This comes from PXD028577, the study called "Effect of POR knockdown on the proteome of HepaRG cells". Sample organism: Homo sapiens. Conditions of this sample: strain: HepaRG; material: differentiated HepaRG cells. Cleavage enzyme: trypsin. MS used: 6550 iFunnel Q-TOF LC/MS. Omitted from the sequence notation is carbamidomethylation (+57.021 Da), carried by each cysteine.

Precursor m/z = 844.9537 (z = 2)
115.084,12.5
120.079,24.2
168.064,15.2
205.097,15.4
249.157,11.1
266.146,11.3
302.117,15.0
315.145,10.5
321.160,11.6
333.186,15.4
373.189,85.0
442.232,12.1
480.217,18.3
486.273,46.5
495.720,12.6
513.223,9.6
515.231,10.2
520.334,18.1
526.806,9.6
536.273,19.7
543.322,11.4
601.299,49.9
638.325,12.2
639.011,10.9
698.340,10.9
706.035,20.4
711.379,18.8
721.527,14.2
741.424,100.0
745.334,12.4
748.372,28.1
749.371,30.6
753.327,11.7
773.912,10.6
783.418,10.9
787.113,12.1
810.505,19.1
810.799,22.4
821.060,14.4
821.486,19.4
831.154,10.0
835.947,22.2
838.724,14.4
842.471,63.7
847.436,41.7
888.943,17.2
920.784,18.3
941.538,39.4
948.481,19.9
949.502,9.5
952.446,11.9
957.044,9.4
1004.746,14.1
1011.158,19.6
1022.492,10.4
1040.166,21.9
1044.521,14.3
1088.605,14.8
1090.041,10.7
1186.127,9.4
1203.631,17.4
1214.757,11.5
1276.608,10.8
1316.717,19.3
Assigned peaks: 333.186 -> y3 | 543.322 -> y5 | 741.424 -> y7 | 842.471 -> y8 | 941.538 -> y9 | 1088.605 -> y10 | 1203.631 -> y11 | 1316.717 -> y12 | 773.912 -> y14++ | 373.189 -> b3 | 486.273 -> b4 | 601.299 -> b5 | 748.372 -> b6 | 847.436 -> b7 | 948.481 -> b8 | 835.947 -> precursor-H2O++ | 120.079 -> imm(F)
Ranked matches:
* (+43.01)-VMVLDFVTPTPLGTR (confidence 0.90)
Mods: carbamylation on the N-terminus
Formula: C76H125N19O22S
Share of listed intensity explained: 48%
Backbone bonds with an ion: 9 of 14
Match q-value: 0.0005
Protein match: Thioredoxin reductase 1, cytoplasmic (TXNRD1, Q16881)
Organism: Homo sapiens
Precursor neutral mass: 1687.893 Da
Order not shown by the fragments: M2-V3, P9-T10, P11-L12, G13-R15